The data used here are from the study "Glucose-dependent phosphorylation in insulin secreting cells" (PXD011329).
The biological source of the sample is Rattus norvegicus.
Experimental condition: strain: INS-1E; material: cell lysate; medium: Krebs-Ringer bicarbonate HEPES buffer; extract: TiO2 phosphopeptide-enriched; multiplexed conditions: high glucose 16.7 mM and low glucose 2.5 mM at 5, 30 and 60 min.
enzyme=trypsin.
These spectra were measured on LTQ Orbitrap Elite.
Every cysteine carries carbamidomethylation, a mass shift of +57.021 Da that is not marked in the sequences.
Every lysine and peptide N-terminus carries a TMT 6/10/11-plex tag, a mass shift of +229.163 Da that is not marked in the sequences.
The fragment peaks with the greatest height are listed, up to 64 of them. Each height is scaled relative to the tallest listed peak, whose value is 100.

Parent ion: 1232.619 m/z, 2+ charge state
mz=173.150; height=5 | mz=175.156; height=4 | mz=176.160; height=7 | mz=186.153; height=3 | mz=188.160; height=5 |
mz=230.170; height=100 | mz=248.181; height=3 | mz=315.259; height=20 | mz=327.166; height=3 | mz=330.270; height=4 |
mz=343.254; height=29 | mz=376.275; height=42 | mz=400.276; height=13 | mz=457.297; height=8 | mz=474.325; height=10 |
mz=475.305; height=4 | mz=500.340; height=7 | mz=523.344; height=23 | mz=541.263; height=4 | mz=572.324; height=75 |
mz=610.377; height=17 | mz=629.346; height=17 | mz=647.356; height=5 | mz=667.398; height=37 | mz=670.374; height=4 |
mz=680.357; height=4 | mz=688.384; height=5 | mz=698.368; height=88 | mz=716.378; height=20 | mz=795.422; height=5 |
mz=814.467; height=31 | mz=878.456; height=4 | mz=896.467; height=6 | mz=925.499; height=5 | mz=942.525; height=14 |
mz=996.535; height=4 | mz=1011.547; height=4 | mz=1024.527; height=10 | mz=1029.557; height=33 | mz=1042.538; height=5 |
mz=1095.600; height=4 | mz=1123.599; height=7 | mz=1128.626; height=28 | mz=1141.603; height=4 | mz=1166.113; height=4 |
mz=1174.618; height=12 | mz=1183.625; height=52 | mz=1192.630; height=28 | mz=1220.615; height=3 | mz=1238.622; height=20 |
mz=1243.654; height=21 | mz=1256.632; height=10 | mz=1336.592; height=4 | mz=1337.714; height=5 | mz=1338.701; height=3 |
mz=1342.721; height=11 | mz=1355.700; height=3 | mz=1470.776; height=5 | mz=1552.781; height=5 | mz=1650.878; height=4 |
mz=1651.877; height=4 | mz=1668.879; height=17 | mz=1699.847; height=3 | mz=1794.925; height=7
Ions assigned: 230.170 -> intact tag; 315.259 -> a1; 327.166 -> internal-PTQ; 343.254 -> b1; 376.275 -> y1; 400.276 -> b2; 457.297 -> b3; 523.344 -> y2; 541.263 -> internal-PTQVD; 572.324 -> b4; 610.377 -> y3; 629.346 -> b5; 667.398 -> y4; 698.368 -> b6-H3PO4; 795.422 -> b7-H3PO4; 814.467 -> y5; 896.467 -> b8-H3PO4; 925.499 -> y6-NH3; 942.525 -> y6; 1011.547 -> y7-H2O; 1024.527 -> b9-H3PO4; 1029.557 -> y7; 1123.599 -> b10-H3PO4; 1128.626 -> y8; 1183.625 -> precursor-H3PO4^2; 1238.622 -> b11-H3PO4; 1243.654 -> y9; 1336.592 -> b11; 1342.721 -> y10; 1470.776 -> y11; 1552.781 -> b14-H3PO4; 1650.878 -> y13-H2O; 1651.877 -> y13-H2O 13C; 1668.879 -> y13; 1699.847 -> b15-H3PO4; 1794.925 -> y15-H3PO4
Candidate: LGGDGS(ph)PTQVDVSQFGSFK - 0.85 / LGGDGSPT(ph)QVDVSQFGSFK - 0.10
Molecular formula: C100[13C]8H169N24[15N]2O37P; Calculated mass: 2463.2089 Da; Share of listed intensity explained: 81%; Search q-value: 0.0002; Source protein: Microtubule-associated protein 1B (Map1b, P15205); Position in protein: 1489-1507; Protein's organism: Rattus norvegicus; Order taken from the database: P7-T8